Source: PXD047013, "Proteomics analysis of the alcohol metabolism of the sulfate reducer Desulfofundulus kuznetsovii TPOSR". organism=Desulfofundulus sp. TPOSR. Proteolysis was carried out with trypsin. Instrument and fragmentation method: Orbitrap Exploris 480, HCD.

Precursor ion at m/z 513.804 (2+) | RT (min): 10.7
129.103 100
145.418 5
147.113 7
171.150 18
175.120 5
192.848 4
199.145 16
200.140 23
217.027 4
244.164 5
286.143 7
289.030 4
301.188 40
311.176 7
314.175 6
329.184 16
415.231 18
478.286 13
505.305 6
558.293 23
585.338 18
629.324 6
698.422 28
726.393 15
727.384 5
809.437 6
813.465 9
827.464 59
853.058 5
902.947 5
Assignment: AKELAVNPGK - 99%
Mods: none; Formula: C45H79N13O14; Theoretical neutral mass: 1025.5869 Da; Explained intensity: 69%; Backbone bonds with an ion: 7 of 9; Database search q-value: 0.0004; Protein: 4Fe-4S ferredoxin-type domain-containing protein (SAMN02745219_01159, A0A1M6E9N3); Observed mass: 1025.593 Da
Matched peaks:
| m/z | ion |
|---|---|
| 129.103 | y1-H2O |
| 827.464 | y8 |
| 301.188 | y3 |
| 698.422 | y7 |
| 200.140 | b2 |
| 585.338 | y6 |
| 415.231 | y4 |
| 329.184 | b3 |
| 478.286 | y9 2+ |
| 147.113 | y1 |
| 311.176 | b3-H2O |
| 314.175 | int ELA |